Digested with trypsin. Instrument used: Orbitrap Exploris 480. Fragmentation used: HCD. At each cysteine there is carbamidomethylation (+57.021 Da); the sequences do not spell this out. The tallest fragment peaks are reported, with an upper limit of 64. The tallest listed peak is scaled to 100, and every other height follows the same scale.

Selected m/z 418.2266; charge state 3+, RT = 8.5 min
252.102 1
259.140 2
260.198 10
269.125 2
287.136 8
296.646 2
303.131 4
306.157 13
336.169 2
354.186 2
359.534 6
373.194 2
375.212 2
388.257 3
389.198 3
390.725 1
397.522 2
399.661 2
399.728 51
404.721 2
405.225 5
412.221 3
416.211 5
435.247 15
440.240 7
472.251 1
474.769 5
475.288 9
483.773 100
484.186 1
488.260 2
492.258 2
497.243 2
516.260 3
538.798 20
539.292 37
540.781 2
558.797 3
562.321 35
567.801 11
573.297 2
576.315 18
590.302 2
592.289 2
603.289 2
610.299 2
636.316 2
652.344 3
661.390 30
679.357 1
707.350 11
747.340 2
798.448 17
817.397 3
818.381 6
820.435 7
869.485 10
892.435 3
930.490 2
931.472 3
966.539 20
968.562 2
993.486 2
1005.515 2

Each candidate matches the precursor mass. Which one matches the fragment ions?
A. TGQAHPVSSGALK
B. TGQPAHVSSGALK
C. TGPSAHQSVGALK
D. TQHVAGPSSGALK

Option: B; peptide: TGQPAHVSSGALK. Tally of matched b and y ions: 13 for A, 17 for B, 5 for C and 7 for D.

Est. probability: 0.99
Fragment ions: 260.198 is y2, 388.257 is y4, 475.288 is y5, 562.321 is y6, 661.390 is y7, 798.448 is y8, 399.728 is y8++, 869.485 is y9, 435.247 is y9++, 966.539 is y10, 483.773 is y10++, 576.315 is y12++, 287.136 is b3, 592.289 is b6, 296.646 is b6++, 993.486 is b11, 497.243 is b11++, 390.725 is y8-H2O++, 474.769 is y10-H2O++, 538.798 is y11-H2O++, 539.292 is y11-NH3++, 567.801 is y12-NH3++, 269.125 is b3-H2O, 259.140 is a3, 412.221 is precursor-H2O+++, 303.131 is int SSGA, 306.157 is int PAH, 405.225 is int PAHV, 492.258 is int PAHVS